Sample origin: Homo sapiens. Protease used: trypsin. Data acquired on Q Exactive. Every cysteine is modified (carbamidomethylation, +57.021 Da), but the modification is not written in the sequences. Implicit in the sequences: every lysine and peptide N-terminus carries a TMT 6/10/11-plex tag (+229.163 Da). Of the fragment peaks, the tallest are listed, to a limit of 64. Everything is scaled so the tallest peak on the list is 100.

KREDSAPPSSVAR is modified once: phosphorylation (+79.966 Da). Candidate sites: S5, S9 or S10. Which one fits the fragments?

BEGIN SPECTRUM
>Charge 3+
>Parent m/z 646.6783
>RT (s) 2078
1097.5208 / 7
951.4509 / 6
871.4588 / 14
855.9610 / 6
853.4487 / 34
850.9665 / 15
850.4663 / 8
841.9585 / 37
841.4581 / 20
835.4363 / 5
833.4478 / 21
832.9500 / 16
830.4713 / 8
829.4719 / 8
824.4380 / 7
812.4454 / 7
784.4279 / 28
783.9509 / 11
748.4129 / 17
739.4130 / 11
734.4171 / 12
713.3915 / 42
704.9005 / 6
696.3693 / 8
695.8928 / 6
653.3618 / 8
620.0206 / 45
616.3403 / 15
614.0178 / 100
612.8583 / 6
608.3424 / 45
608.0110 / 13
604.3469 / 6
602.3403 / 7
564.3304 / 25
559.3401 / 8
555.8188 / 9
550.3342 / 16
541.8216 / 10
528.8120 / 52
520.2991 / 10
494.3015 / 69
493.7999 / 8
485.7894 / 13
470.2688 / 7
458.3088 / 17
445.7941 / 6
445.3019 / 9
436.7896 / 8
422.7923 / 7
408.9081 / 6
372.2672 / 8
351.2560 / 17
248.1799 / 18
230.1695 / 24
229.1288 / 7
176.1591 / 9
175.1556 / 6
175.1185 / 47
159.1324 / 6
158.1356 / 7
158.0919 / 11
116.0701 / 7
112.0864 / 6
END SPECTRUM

The site of modification is S5; the peptide is KREDS[Phospho]APPSSVAR. Supporting ion data: y6 at 616.3403, y7 at 713.3915 and y8 at 784.4279. Fit: S5, not S9. For y6 at 616.3403, y7 at 713.3915 and y8 at 784.4279, S5 gives a match and placement on S10 gives none.

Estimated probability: 99%
Assignments: 112.0864 immonium R-NH3 | 158.0919 y1-NH3 | 175.1185 y1 | 229.1288 y2-NH3 | 230.1695 whole tag | 372.2672 b2 2+ | 436.7896 b3 2+ | 485.7894 b4-NH3 2+ | 494.3015 b4 2+ | 528.8120 b5-H3PO4 2+ | 564.3304 b6-H3PO4 2+ | 612.8583 b7-H3PO4 2+ | 614.0178 prec-H3PO4 3+ | 616.3403 y6 | 696.3693 y7-NH3 | 704.9005 b9-H3PO4 2+ | 713.3915 y7 | 748.4129 b10-H3PO4 2+ | 784.4279 y8 | 853.4487 y9-H3PO4 | 1097.5208 y11-H3PO4